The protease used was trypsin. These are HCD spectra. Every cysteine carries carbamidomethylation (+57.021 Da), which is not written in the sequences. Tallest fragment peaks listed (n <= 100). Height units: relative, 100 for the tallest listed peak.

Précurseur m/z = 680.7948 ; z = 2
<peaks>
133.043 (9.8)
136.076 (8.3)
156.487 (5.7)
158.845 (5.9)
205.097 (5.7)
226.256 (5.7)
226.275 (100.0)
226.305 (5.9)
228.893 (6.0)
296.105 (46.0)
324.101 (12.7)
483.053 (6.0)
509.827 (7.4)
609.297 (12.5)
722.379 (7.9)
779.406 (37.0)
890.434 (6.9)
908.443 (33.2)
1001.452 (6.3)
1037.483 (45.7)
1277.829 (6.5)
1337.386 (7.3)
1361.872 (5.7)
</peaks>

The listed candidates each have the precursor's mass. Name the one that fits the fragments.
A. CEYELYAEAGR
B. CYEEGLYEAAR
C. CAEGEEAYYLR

B, CYEEGLYEAAR.

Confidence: 0.99
What each peak is: 609.297 = y5, 722.379 = y6, 779.406 = y7, 908.443 = y8, 1037.483 = y9, 324.101 = b2, 890.434 = y8-H2O, 133.043 = a1, 296.105 = a2, 136.076 = Imm-Y